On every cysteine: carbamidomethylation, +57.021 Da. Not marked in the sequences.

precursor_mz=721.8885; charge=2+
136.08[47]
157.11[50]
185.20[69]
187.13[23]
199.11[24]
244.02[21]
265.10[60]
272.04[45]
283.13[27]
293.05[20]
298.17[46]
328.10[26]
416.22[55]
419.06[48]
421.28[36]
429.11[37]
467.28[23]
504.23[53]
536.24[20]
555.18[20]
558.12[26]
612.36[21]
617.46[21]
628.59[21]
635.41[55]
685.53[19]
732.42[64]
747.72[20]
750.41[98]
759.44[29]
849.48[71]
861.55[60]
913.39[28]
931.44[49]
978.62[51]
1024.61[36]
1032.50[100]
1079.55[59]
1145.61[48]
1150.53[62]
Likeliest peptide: ALLLTGDFSQAGNK[Label:13C(6)15N(2)]
Estimated probability: 90%
PTMs: a heavy SILAC label on K14; Theoretical neutral mass: 1441.7656 Da; Precursor error: -2.2 ppm; Bonds covered: 6 of 13; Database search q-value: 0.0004; Protein: Large ribosomal subunit protein mL46 (MRPL46, Q9H2W6); Position in protein: 236-249; Species: Homo sapiens; Measured neutral mass: 1441.762 Da; Residues the ladder does not order: A1-L2, G6-D7, S9-K14
Fragment matches:
136.08[47] [?]
157.11[50] [a2]
185.20[69] [b2]
187.13[23] [?]
199.11[24] [?]
244.02[21] [?]
265.10[60] [?]
272.04[45] [?]
283.13[27] [?]
293.05[20] [?]
298.17[46] [b3]
328.10[26] [?]
416.22[55] [?]
419.06[48] [?]
421.28[36] [?]
429.11[37] [?]
467.28[23] [?]
504.23[53] [?]
536.24[20] [?]
555.18[20] [?]
558.12[26] [?]
612.36[21] [y6]
617.46[21] [?]
628.59[21] [?]
635.41[55] [?]
685.53[19] [?]
732.42[64] [?]
747.72[20] [?]
750.41[98] [?]
759.44[29] [y7]
849.48[71] [?]
861.55[60] [?]
913.39[28] [y9-H2O]
931.44[49] [y9]
978.62[51] [?]
1024.61[36] [?]
1032.50[100] [y10]
1079.55[59] [?]
1145.61[48] [y11]
1150.53[62] [?]

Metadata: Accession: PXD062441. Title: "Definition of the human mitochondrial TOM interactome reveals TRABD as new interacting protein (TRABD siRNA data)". Taxon: Homo sapiens. SILAC-labelled HEK293 Flp-In T-REx cells, siRNA knockdown for 72 h, equal lysate amounts mixed, urea lysis, reduction/alkylation, tryptic in-solution digestion; Vanquish Neo UHPLC coupled to Orbitrap Ascend Tribrid. Recorded for this sample: strain: HEK293 Flp-In T-REx; material: whole cell lysate; medium: SILAC DMEM high glucose with 10% dialyzed FBS; time: 72 h after siRNA transfection; silac mix: TRABD siRNA versus non-targeting siRNA. Digest: trypsin. Acquired on Orbitrap Ascend with HCD. Fragment tolerance: 0.5 m/z.